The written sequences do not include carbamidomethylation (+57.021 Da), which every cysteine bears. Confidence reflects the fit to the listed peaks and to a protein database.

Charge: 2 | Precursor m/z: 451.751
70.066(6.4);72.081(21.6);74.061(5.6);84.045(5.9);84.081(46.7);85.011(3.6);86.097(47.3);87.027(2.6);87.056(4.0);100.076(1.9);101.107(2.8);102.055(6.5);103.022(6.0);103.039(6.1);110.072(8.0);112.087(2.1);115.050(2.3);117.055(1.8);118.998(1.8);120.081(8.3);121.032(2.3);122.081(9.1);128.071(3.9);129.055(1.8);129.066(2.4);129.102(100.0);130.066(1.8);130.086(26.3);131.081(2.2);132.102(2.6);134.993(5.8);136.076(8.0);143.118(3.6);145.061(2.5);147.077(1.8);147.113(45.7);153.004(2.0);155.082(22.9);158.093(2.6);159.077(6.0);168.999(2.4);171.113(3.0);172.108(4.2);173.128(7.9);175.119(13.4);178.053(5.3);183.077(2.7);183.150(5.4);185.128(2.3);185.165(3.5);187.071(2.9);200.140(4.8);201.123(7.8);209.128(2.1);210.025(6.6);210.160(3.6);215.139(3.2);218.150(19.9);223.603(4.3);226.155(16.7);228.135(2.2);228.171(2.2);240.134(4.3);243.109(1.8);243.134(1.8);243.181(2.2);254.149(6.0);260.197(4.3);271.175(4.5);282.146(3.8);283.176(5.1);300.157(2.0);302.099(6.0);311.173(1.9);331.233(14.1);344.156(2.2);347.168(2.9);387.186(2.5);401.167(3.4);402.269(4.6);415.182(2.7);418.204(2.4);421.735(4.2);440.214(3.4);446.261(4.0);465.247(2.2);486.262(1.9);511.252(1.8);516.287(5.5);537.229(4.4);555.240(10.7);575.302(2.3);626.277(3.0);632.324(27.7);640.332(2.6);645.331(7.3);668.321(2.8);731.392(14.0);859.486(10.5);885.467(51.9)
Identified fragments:
147.113  y_1
218.150  y_2
331.233  y_3
446.261  y_4
575.302  y_5
632.324  y_6
731.392  y_7
172.108  b_1
271.175  b_2
129.102  y_1-H2O
130.086  y_1-NH3
200.140  y_2-H2O
201.123  y_2-NH3
254.149  b_2-NH3
311.173  b_3-NH3
440.214  b_4-NH3
555.240  b_5-NH3
668.321  b_6-NH3
243.181  a_2
300.157  internal-DIA
302.099  internal-GED
401.167  internal-VGED
415.182  internal-GEDI
72.081  Imm-V
84.045  Imm-E-H2O
84.081  Imm-K-NH3
86.097  Imm-L/I
101.107  Imm-K
102.055  Imm-E
Best candidate: (+43.01)-KVGEDIAK (confidence 90%)
Monoisotopic mass: 901.4869 Da
Share of listed intensity explained: 55%
Backbone bonds with an ion: 7 of 7
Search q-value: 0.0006
Protein match: Large ribosomal subunit protein uL11A (RPL12A, P0CX53)
Order taken from the database: none

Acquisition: The study covers Chlamydomonas reinhardtii and Saccharomyces cerevisiae. Recorded for this sample: material: cell lysate; medium: full medium with 2% glucose; extract: GFP-Trap co-immunoprecipitation, on-bead tryptic digest. Protein digestion was performed with trypsin. Note that the instrument was Q Exactive HF. Processing: isotope clusters collapsed and converted to charge 1; other peaks left as measured.